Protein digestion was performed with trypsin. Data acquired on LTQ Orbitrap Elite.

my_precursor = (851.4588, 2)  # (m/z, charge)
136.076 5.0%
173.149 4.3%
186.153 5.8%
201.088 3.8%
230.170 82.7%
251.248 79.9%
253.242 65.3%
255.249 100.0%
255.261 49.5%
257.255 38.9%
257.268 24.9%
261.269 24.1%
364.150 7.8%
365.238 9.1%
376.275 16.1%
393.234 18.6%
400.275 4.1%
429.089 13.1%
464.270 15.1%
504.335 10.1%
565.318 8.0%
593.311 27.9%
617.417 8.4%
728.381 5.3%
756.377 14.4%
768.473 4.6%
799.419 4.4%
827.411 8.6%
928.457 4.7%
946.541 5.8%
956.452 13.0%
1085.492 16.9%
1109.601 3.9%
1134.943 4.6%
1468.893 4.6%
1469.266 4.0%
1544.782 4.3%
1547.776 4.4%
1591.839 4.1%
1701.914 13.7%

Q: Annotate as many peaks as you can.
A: 136.08 is imm(Y); 230.17 is cleaved tag; 364.15 is internal-AEY; 365.24 is a1; 376.28 is y1; 393.23 is b1; 464.27 is b2; 504.34 is y2; 565.32 is a3; 593.31 is b3; 617.42 is y3; 728.38 is a4; 756.38 is b4; 799.42 is a5; 827.41 is b5; 928.46 is a6; 946.54 is y6; 956.45 is b6; 1085.49 is b7; 1109.60 is y7; 1701.91 is parent

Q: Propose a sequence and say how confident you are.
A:
1) [TMT6plex]-YAEYAEELQK[TMT6plex] 99%

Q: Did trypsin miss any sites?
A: None were missed.

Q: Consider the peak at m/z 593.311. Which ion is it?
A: That's b3 at m/z 593.311, in other words the first 3 residues (YAE), charge 1+.

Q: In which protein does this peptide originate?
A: Beta-ureidopropionase (A0A3Q2FY25), residues 361 to 370.

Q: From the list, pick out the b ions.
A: b1, b2, b3, b4, b5, b6 and b7.